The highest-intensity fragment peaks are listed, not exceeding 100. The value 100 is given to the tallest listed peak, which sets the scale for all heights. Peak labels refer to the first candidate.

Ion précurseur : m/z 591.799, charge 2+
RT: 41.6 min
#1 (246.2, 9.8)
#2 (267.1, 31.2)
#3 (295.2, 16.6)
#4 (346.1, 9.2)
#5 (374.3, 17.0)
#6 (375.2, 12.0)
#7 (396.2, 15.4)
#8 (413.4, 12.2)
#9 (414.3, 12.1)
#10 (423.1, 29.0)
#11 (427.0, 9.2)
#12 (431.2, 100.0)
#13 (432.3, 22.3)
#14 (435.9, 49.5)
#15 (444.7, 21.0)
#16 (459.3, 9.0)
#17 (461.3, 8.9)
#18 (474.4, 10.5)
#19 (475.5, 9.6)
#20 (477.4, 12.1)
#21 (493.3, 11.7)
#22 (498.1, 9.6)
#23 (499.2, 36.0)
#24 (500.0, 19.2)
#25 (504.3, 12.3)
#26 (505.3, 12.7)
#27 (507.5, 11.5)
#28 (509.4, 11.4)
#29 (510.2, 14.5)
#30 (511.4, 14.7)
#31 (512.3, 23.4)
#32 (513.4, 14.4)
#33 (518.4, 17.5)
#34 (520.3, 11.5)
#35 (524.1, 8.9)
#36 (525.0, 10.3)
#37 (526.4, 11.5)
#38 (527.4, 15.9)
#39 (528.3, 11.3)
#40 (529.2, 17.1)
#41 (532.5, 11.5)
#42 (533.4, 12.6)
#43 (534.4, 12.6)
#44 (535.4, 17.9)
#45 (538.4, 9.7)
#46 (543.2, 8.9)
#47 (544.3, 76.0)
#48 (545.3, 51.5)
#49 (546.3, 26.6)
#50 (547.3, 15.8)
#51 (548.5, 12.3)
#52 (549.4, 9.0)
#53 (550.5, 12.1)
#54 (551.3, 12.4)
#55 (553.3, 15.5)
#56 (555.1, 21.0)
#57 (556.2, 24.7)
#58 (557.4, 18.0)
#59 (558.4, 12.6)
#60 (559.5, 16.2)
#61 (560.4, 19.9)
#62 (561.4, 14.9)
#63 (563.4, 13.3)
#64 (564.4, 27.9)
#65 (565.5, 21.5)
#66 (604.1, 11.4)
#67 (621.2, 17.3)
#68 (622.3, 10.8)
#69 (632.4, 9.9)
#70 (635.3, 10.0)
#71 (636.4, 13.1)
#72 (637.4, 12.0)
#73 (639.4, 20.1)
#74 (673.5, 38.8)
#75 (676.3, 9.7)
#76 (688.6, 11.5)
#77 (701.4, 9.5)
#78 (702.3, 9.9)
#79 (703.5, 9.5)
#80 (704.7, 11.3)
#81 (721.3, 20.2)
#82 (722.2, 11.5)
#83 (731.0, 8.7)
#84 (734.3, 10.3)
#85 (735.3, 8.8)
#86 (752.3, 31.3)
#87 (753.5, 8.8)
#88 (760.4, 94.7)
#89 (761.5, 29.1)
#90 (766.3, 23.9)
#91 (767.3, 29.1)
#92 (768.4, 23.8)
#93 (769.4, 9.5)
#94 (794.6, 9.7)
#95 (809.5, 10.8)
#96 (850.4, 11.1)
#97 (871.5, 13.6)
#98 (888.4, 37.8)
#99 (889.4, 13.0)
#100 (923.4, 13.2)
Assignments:
mz,ion
374.3,y3 +AQR
431.2,y4 +G
544.3,y5 +I
673.5,y6 +E
760.4,y7 +S
888.4,y8 +Q
295.2,b2 +FF
510.2,b4 +QS
639.4,b5 +E
752.3,b6 +I
809.5,b7 +G
493.3,b4-NH3
621.2,b5-H2O
734.3,b6-H2O
267.1,a2
432.3,y4 M+1
753.5,b6 M+1
761.5,y7 M+1
889.4,y8 M+1
Potential peptides:
1. FFQSEIGAQR: very strong, 99%
Mods: none
Formula: C53H79N15O16
Calculated monoisotopic mass: 1181.5829 Da
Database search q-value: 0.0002
From protein: Eukaryotic translation initiation factor 5 (TCDM_04053, V5DIM8)
Protein positions: 60-69
Residues the ladder does not order: A8-R10

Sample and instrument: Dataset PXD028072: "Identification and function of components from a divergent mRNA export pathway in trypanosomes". Sample origin: Trypanosoma cruzi Dm28c. Digestion: trypsin. The measurements were made on LTQ Orbitrap XL ETD. MS2 resolution: low (0.5 m/z tolerance).